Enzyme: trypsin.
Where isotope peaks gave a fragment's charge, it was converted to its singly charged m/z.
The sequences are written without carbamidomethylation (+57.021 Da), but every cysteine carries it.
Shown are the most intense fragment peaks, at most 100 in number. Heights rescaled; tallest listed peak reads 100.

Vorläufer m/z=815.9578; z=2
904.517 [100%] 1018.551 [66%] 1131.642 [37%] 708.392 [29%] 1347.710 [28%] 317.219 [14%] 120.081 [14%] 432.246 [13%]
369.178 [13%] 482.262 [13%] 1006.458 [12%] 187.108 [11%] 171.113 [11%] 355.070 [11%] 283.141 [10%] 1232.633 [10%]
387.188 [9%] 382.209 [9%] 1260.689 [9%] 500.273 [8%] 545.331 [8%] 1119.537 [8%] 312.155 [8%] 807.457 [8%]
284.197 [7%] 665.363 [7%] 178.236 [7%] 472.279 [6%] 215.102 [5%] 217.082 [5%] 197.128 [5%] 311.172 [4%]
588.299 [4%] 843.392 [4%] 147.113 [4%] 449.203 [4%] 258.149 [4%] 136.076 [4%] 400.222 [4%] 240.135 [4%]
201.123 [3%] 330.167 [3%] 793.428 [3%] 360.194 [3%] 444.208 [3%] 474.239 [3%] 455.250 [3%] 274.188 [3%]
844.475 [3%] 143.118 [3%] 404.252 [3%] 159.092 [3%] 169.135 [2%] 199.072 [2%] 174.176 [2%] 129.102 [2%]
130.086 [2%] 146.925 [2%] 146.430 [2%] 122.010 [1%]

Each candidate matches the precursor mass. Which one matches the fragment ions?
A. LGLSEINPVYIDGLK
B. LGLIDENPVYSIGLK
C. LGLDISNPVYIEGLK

A, namely LGLSEINPVYIDGLK.

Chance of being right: 99%
Fragment ions: 147.113 (y1 +K), 317.219 (y3 +GL), 432.246 (y4 +D), 545.331 (y5 +I), 708.392 (y6 +Y), 807.457 (y7 +V), 904.517 (y8 +P), 1018.551 (y9 +N), 1131.642 (y10 +I), 1260.689 (y11 +E), 1347.710 (y12 +S), 171.113 (b2 +LG), 284.197 (b3 +L), 500.273 (b5 +SE), 129.102 (y1-H2O), 130.086 (y1-NH3), 665.363 (y12-H2O(2+)), 482.262 (b5-H2O), 143.118 (a2), 472.279 (a5), 169.135 (internal-PV-CO), 197.128 (internal-PV), 199.072 (internal-SE-H2O), 201.123 (internal-LS), 217.082 (internal-SE), 311.172 (internal-NPV), 312.155 (internal-LSE-H2O), 330.167 (internal-LSE), 360.194 (internal-PVY), 387.188 (internal-GLSE), 444.208 (internal-SEIN), 449.203 (internal-YIDG), 474.239 (internal-NPVY), 588.299 (internal-PVYID), 136.076 (Imm-Y)